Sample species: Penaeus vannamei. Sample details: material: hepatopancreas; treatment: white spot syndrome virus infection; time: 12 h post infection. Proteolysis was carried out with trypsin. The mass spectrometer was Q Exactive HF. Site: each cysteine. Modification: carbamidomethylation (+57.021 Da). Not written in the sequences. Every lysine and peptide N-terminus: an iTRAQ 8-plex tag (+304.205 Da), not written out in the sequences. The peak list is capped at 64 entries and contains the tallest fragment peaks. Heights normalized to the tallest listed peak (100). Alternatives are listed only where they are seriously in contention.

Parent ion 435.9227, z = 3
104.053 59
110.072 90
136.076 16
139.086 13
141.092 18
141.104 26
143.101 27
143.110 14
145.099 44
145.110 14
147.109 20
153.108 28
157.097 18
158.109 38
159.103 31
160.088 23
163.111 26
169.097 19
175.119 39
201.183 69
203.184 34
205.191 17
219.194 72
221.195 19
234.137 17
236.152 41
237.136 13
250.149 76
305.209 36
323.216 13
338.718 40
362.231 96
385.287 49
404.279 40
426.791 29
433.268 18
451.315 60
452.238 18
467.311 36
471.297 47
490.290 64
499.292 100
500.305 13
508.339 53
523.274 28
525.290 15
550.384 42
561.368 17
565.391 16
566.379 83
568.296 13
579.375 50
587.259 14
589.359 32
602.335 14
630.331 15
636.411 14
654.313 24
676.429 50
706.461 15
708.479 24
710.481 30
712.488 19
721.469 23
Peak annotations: 451.315 is y(1) +K | 508.339 is y(2) +G | 579.375 is y(3) +A | 676.429 is y(4) +P | 338.718 is y(4)++ | 362.231 is b(1) +G | 499.292 is b(2) +H | 250.149 is b(2)++ | 630.331 is b(3) +M | 561.368 is y(3)-H2O | 471.297 is a(2) | 602.335 is a(3) | 104.053 is immonium M | 110.072 is immonium H | 305.209 is cleaved tag
Putative peptide: GHMPAGK [almost certain, 98%]
Modifications: only the fixed ones
Elemental formula: C43[13C]14H96N16[15N]2O14S
Precursor mass error: -1.7 ppm
Matched intensity: 37%
From protein: Putative arylsulfatase D (C7M84_017042, A0A423SL65)
Position in protein: 72-78
Taxon: Penaeus vannamei
Observed mass: 1304.746 Da